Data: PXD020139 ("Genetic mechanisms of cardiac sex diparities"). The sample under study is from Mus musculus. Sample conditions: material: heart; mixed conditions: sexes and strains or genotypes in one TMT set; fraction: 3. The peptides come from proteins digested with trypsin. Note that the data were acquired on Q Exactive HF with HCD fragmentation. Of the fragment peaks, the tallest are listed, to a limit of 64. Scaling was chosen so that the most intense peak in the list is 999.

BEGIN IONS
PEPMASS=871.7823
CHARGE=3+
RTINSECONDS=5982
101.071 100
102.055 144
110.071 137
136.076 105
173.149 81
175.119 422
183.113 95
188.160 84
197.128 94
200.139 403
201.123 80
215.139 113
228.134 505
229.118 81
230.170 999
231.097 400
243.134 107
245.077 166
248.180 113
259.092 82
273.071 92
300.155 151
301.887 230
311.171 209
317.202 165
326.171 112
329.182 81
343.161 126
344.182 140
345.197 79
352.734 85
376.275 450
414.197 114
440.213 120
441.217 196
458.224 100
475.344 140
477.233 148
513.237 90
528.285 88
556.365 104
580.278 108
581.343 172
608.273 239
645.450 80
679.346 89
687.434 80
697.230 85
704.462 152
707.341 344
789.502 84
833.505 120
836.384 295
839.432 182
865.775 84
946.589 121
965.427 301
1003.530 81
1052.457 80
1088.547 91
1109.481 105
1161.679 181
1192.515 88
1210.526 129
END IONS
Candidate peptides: {"[TMT6plex]-SC[Carbamidomethyl]MVEESGTLESQLEATK[TMT6plex]R": 0.99}
Modifications: a TMT 6/10/11-plex tag on the N-terminus, carbamidomethylation on C2 and a TMT 6/10/11-plex tag on K18; Calculated monoisotopic mass: 2612.3191 Da; Error: +2.3 ppm; Backbone bonds with an ion: 14 of 18; Protein match: Spectrin alpha chain, non-erythrocytic 1 (Sptan1, P16546); Location: 2232-2250; Observed mass: 2612.325 Da; Stretches of unproven order: L10-E11, S12-Q13, A16-K18
Peaks accounted for: Q immonium at 101.07, E immonium at 102.06, y1 at 175.12, cleaved tag at 230.17, int(SQL-H2O) at 311.17, b1 at 317.20, int(TLE-H2O) at 326.17, int(SQL) at 329.18, int(TLE) at 344.18, y4(2+) at 352.73, int(LESQ) at 458.22, b2 at 477.23, a3 at 580.28, y8(2+) at 581.34, b3 at 608.27, a4 at 679.35, y4-NH3 at 687.43, y4 at 704.46, b4 at 707.34, y5 at 833.51, b5 at 836.38, precursor-H2O(3+) at 865.78, y6 at 946.59, b6 at 965.43, y16(2+) at 1003.53, b7 at 1052.46, b8 at 1109.48, y8 at 1161.68, b9-H2O at 1192.52, b9 at 1210.53